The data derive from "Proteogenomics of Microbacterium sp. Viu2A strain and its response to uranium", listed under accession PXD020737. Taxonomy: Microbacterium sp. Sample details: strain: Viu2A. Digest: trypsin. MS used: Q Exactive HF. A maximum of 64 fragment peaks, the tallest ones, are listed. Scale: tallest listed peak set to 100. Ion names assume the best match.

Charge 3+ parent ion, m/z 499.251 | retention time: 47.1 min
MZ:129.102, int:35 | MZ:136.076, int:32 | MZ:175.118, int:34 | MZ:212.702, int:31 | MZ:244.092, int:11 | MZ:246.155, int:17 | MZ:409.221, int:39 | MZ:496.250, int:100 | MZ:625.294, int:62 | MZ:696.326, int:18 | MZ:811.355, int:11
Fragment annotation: 175.12: y1; 246.16: y2; 409.22: y3; 496.25: y4; 625.29: y5; 696.33: y6; 811.36: y7; 244.09: int. NE; 136.08: Imm-Y
Candidate: LKNELSDAESYAR [98%]
PTMs: none
Molecular formula: C63H102N18O24
Bond coverage: 7 of 12
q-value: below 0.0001
Measured neutral mass: 1494.731 Da